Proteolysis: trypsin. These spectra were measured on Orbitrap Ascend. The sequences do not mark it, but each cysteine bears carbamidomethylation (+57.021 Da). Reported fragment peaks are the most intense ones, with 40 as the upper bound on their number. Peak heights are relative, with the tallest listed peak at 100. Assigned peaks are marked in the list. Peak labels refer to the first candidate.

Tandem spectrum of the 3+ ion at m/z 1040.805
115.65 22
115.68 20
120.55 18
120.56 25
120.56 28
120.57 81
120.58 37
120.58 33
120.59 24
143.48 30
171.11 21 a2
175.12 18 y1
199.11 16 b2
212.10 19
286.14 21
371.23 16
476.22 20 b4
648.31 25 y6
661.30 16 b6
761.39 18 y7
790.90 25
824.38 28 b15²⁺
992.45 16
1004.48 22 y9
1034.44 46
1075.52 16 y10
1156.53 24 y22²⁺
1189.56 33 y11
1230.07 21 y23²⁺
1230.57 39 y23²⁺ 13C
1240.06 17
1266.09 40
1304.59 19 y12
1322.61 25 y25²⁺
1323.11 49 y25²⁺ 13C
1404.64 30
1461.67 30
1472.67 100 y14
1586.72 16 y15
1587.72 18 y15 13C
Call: TPNYNAFSLEATSHNPADNANELGSQSNR selected as M+1, probability 0.80; or TPNYNAFSLEATSHN[Deamidated]PADNANELGSQSNR, probability 0.05; or anything else, probability 0.15